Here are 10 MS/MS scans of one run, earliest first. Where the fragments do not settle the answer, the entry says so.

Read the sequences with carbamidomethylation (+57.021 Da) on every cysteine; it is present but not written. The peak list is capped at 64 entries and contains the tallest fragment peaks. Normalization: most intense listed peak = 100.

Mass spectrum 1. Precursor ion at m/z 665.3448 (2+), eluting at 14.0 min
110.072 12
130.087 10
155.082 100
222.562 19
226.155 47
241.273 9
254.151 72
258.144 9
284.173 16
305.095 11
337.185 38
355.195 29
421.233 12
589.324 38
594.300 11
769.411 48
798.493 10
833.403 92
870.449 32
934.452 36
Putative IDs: unknown
Measured neutral mass: 1328.675 Da

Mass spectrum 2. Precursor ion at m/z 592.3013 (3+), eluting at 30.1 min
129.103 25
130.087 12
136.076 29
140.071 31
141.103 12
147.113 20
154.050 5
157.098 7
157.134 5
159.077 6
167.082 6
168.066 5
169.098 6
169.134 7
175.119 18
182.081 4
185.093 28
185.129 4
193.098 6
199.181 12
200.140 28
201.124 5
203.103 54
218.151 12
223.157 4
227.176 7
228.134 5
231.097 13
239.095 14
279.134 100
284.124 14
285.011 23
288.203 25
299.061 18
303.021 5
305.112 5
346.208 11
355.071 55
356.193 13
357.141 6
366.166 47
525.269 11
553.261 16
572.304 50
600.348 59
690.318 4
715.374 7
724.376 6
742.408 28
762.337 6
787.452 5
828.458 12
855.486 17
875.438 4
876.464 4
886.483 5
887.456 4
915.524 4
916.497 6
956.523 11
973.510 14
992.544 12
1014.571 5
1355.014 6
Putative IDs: no confident match
Measured neutral mass: 1773.882 Da

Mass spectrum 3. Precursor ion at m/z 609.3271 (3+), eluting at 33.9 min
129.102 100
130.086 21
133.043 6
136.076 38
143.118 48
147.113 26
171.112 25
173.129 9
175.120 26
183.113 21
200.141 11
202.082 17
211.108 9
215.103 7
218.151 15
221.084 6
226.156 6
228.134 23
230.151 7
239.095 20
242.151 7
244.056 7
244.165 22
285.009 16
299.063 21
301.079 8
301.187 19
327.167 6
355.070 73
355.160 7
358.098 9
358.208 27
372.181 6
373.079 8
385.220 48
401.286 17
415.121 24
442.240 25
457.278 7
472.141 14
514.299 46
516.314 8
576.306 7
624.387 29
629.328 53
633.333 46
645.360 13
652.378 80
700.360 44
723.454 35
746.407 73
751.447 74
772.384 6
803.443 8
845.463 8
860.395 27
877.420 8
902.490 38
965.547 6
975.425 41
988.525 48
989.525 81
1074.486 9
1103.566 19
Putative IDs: no confident match
Measured neutral mass: 1824.959 Da

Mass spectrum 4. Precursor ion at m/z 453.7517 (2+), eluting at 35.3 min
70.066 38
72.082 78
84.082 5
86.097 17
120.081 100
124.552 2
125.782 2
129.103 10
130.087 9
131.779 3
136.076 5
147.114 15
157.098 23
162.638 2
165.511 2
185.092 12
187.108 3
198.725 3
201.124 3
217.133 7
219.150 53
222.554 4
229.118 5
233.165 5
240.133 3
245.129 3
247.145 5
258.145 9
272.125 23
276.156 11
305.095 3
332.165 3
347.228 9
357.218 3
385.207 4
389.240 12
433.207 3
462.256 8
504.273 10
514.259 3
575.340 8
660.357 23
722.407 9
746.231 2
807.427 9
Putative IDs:
1. VFGVDLEK | 90%
Measured neutral mass: 905.489 Da
Ion assignments: 147.11 y1, 276.16 y2, 389.24 y3, 504.27 y4, 660.36 y6, 807.43 y7, 247.15 b2, 129.10 y1-18, 130.09 y1-17, 258.15 y2-18, 219.15 a2, 157.10 GV internal, 201.12 DL-28 internal, 229.12 DL internal, 272.13 GVD internal, 385.21 GVDL internal, 72.08 V immonium, 84.08 K-17 immonium, 86.10 L/I immonium, 120.08 F immonium

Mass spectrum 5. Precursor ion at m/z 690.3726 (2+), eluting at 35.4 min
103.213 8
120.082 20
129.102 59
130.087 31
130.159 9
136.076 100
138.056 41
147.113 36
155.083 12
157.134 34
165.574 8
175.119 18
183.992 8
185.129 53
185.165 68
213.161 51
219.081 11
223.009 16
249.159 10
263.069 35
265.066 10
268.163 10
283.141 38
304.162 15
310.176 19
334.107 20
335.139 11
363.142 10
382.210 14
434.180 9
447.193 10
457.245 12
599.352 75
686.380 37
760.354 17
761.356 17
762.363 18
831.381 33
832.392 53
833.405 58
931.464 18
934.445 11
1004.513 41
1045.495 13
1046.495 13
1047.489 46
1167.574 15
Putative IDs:
1. VLYGNFSPGGAVAK | 90%
Measured neutral mass: 1378.731 Da
Ion assignments: 147.11 y1, 599.35 y7, 686.38 y8, 1004.51 y11, 1167.57 y12, 213.16 b2, 129.10 y1-18, 130.09 y1-17, 1045.50 b11-18, 1046.50 b11-17, 185.17 a2, 283.14 PGGA internal, 382.21 PGGAV internal, 120.08 F immonium, 136.08 Y immonium
Likely also present: IAM(+15.99)DVASSEFYK (2+), giving 185.13 b2, 310.18 y2, 447.19 b4, 457.25 y3, 760.35 y6, 831.38 y7

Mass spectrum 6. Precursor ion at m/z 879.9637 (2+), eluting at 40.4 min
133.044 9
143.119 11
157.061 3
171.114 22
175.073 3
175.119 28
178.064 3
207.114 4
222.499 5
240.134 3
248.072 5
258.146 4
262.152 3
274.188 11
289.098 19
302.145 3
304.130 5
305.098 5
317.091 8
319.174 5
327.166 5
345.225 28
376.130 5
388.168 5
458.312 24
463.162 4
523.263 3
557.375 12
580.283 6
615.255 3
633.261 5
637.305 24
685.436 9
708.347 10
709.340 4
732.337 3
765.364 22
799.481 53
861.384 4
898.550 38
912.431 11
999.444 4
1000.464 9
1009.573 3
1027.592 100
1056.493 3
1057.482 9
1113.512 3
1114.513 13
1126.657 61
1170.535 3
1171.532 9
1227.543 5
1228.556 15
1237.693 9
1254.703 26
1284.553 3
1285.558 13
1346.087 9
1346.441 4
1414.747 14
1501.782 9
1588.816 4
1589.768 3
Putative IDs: unknown
Measured neutral mass: 1757.913 Da

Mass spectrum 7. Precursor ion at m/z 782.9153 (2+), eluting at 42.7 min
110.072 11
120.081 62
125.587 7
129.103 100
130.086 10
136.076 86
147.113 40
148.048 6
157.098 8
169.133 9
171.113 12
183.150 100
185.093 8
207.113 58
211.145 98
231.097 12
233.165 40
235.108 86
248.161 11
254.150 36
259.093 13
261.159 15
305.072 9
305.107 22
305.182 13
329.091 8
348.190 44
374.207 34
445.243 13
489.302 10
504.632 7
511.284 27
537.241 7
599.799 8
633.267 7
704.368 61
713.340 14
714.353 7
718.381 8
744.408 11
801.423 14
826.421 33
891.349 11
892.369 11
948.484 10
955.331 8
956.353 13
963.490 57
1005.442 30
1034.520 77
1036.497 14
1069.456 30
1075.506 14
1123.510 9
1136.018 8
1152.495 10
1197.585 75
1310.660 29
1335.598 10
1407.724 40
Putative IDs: unknown
Measured neutral mass: 1563.816 Da

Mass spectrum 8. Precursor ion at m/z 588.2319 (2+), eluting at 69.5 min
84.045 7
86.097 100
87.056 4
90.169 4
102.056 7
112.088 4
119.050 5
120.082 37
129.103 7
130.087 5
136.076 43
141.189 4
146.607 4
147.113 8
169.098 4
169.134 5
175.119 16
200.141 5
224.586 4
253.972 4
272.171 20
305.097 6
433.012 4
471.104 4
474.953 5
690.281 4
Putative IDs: unknown
Measured neutral mass: 1174.449 Da

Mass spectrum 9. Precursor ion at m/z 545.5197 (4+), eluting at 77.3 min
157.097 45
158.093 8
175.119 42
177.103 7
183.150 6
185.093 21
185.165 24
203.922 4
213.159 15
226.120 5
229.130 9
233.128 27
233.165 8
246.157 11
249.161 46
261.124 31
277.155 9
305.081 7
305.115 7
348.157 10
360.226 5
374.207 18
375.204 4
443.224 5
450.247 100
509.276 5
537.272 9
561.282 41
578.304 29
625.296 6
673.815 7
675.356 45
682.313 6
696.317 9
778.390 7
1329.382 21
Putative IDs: none found
Measured neutral mass: 2178.050 Da

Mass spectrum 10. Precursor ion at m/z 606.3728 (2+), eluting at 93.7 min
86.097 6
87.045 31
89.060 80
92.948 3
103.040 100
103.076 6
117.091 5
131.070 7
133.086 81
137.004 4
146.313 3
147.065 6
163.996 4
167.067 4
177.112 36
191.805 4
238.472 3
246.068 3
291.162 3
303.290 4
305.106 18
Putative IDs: unassigned
Measured neutral mass: 1210.731 Da

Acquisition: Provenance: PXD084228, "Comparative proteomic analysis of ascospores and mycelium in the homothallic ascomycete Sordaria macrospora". Source species: Sordaria macrospora. The study compares the proteomes of wild-type Sordaria macrospora sexual spores (ascospores) and vegetative mycelium to understand spore stress resistance. Three biological replicates per stage were analysed by label-free quantitative LC-MS after gel fractionation of each sample. The enzyme used for digestion was trypsin. Fragmentation by HCD; spectra measured on Q Exactive HF.